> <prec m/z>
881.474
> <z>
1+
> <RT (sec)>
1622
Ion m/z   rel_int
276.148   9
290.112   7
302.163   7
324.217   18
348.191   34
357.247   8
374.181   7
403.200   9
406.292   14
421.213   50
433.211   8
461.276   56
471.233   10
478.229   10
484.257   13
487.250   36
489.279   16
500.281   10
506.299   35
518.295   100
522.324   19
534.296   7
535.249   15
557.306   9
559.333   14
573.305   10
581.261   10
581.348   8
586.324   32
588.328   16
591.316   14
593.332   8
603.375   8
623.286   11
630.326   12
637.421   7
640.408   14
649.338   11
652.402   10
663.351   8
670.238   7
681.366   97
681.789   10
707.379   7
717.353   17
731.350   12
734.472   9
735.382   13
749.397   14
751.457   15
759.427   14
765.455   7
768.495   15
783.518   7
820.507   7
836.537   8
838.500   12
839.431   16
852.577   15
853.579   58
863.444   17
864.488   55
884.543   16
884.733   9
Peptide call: SLYGLGGSK
ID confidence: very strong
Modified residues: none; Elemental formula: C39H64N10O13; Matched intensity: 41%; Bond coverage: 6 of 8; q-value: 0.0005; Neutral mass: 880.467 Da
Annotated peaks:
348.191 → y4
403.200 → b4-H2O
421.213 → b4
461.276 → y5
500.281 → y6-H2O
506.299 → a5
518.295 → y6
534.296 → b5
573.305 → b6-H2O
591.316 → b6
630.326 → b7-H2O
663.351 → y7-H2O
681.366 → y7
707.379 → a8
717.353 → b8-H2O
735.382 → b8

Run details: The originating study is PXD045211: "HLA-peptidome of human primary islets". Source organism: Homo sapiens. The sample: material: pancreatic islets; clinical group: non-diabetic donor; treatment: none (untreated); extract: HLA class I-bound peptides (W6/32 immunoprecipitation). Which protease was used? None; the peptides were measured undigested. For these measurements the instrument was timsTOF SCP.